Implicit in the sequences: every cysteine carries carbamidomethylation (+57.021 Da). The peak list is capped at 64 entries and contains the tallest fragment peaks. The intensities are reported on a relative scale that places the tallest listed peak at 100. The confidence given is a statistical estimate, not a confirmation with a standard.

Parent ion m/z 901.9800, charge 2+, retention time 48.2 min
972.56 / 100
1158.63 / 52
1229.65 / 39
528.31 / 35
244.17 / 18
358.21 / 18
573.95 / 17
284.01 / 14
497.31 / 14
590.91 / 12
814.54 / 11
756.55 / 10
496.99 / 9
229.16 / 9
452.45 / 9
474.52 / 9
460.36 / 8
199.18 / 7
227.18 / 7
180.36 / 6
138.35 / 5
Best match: LLTNMAGEPYAIAVNPK with an M+1 precursor, probability 90%
Formula: C81H132N20O24S | Explained intensity: 67% | Protein match: Low-density lipoprotein receptor-related protein 1B (LRP1B, Q9NZR2) | Position in protein: 4021-4037 | Taxon: Homo sapiens | Residues whose order the peaks leave open: T3-M5, G7-E8, P9-I12, A13-V14, P16-K17
Ion assignments: y9 972.56, y11 1158.63, y12 1229.65, y5 528.31, y2 244.17, y3 358.21, a2 199.18, b2 227.18

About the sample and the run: Organism(s): Homo sapiens. Peptides were generated by digestion with trypsin. Method used for fragmentation: HCD.